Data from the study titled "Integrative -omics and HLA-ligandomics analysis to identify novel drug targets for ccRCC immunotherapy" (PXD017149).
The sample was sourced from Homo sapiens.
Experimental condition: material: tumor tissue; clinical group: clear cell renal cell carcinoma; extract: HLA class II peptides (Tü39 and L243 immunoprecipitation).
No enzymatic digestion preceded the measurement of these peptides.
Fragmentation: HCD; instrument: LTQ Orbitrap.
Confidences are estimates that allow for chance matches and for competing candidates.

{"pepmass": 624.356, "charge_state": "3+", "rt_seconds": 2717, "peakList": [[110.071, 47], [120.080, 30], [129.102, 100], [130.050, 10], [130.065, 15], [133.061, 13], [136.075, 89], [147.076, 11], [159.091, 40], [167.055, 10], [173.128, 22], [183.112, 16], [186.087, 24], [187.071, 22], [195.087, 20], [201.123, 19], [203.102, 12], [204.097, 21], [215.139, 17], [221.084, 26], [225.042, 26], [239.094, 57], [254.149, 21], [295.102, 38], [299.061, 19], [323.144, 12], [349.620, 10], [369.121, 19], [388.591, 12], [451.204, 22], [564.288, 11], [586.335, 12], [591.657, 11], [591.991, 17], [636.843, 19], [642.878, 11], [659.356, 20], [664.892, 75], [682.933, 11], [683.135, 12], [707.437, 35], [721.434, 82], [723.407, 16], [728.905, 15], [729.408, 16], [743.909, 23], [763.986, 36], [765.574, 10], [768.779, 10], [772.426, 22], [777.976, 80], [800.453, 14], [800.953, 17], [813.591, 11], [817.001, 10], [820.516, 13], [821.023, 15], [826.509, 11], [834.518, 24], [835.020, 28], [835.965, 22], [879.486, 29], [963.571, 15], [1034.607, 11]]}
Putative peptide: LSALSDLHAHKLRVDPV - firm, 99%
Modifications: none
Chemical formula: C83H139N25O24
Monoisotopic mass: 1870.0425 Da
Matched intensity: 20%
Backbone bonds with an ion: 10 of 16
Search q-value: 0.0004
From protein: Hemoglobin subunit alpha (HBA1, P69905)
Residues: 81-97
Organism: Homo sapiens
Measured neutral mass: 1870.046 Da
Order taken from the database: S5-D6, K11-D15, P16-V17
Peak labels: [(110.071, "H immonium"), (879.486, "y16(2+)"), (743.909, "y13(2+)"), (173.128, "a2"), (835.965, "y15(2+)"), (254.149, "b3-H2O"), (201.123, "b2"), (215.139, "y2"), (800.953, "y14(2+) isotope"), (183.112, "b2-H2O"), (963.571, "y8"), (800.453, "y14(2+)"), (586.335, "y10(2+)"), (642.878, "y11(2+)"), (826.509, "y7"), (1034.607, "y9")]